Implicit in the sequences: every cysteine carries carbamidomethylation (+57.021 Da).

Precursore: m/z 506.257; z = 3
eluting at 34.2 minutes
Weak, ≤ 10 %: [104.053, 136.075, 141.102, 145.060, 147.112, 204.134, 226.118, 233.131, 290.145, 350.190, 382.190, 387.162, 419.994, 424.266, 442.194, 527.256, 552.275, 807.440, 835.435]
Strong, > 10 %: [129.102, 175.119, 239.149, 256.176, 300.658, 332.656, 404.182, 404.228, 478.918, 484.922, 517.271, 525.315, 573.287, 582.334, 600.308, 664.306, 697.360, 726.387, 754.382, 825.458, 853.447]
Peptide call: VRPATGN[Deamidated]GVM[Oxidation]LNDR
Match confidence: 99%
Alternative assignments: none
Modified residues: deamidation on N7 and oxidation on M10 | Calculated monoisotopic mass: 1515.7464 Da | Stretches of unproven order: V1-R2, P3-A4, L11-N12
Explained peaks: 104.053 M immonium; 175.119 y(1)+; 239.149 b(2)-NH3+; 256.176 b(2)+; 290.145 y(2)+; 300.658 y(5)-CH4SO++; 332.656 y(5)++; 350.190 y(6)-CH4SO++; 382.190 y(6)++; 387.162 y(3)-NH3+; 424.266 b(4)+; 442.194 internal PATGN[Deamidated]; 484.922 precursor-CH4SO+++; 517.271 y(4)+; 525.315 b(5)+; 582.334 b(6)+; 600.308 y(5)-CH4SO+; 664.306 y(5)+; 697.360 b(7)+; 726.387 a(8)+; 754.382 b(8)+; 825.458 a(9)+; 835.435 b(9)-H2O+; 853.447 b(9)+

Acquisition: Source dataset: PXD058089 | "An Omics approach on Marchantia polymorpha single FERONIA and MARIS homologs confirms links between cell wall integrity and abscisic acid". The sample under study is from Marchantia polymorpha. Recorded for this sample: run type: fraction series; material: thallus with rhizoids; pooled conditions: Tak-1, Tak-2, Mpfer-1, Mpmri-1; extract: strong cation exchange fractionation; fraction: SCX fraction 7. Proteins were subjected to digestion with trypsin. The mass spectrometer used was Q Exactive Plus, with HCD as the fragmentation method.